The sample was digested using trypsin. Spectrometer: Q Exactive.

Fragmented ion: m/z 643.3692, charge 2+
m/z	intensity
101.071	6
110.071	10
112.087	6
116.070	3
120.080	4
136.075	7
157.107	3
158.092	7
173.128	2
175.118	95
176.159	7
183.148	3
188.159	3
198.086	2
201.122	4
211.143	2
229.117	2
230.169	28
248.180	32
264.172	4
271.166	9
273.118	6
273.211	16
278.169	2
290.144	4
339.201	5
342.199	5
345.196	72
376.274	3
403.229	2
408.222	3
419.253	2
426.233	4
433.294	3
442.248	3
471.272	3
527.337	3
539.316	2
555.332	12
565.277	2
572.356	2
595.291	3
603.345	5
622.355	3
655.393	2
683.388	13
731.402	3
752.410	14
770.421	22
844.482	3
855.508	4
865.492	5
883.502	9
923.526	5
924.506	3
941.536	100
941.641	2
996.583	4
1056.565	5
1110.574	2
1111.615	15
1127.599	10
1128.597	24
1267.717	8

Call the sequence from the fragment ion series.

Neutral mass 1284.724 Da (precursor m/z 643.3692, 2+).

y series (read from the C-terminus; start 19.018, water plus a proton):
y1 175.118: +156.100 = R
y2 290.144: +115.026 = D
y3 403.229: +113.085 = L/I
y5 603.345: +200.116 = a gap consistent with L/I + S, or T + V
y6 731.402: +128.057 = Q
y7 844.482: +113.080 = L/I
y8 941.536: +97.054 = P
Remainder from the last y ion to MH+: 344.20 = D with the terminal +229.16

b series, reading in from the N-terminus, initial value a proton (1.007):
b1 345.196: +344.189 = D with the terminal +229.16
b2 442.248: +97.052 = P
b3 555.332: +113.084 = L/I
b4 683.388: +128.056 = Q
b5 770.421: +87.033 = S
b6 883.502: +113.081 = L/I
b7 996.583: +113.081 = L/I
b8 1111.615: +115.032 = D
From the last b ion up to MH+ less water: 156.11 = R

With a calculated mass of 1284.724 Da, [TMT6plex]-DPLQSIIDR is the matched peptide. The masses do not tell L from I, so that choice is not read from the ladders.

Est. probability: 99%
Assignments: 175.118: y1+ +R, 290.144: y2+ +D, 403.229: y3+ +I, 603.345: y5+ +SI, 731.402: y6+ +Q, 844.482: y7+ +L, 941.536: y8+ +P, 471.272: y8++, 345.196: b1+ +[TMT6plex]-D, 442.248: b2+ +P, 555.332: b3+ +L, 683.388: b4+ +Q, 770.421: b5+ +S, 883.502: b6+ +I, 996.583: b7+ +I, 1111.615: b8+ +D, 157.107: y1-H2O+, 158.092: y1-NH3+, 273.118: y2-NH3+, 923.526: y8-H2O+, 924.506: y8-NH3+, 752.410: b5-H2O+, 865.492: b6-H2O+, 527.337: a3+, 655.393: a4+, 855.508: a6+, 173.128: int. SI-CO, 183.148: int. PL-CO, 201.122: int. SI, 211.143: int. PL, 229.117: int. ID, 339.201: int. PLQ, 342.199: int. IID, 426.233: int. PLQS, 539.316: int. PLQSI, 101.071: immonium Q, 112.087: immonium R-NH3, 230.169: cleaved tag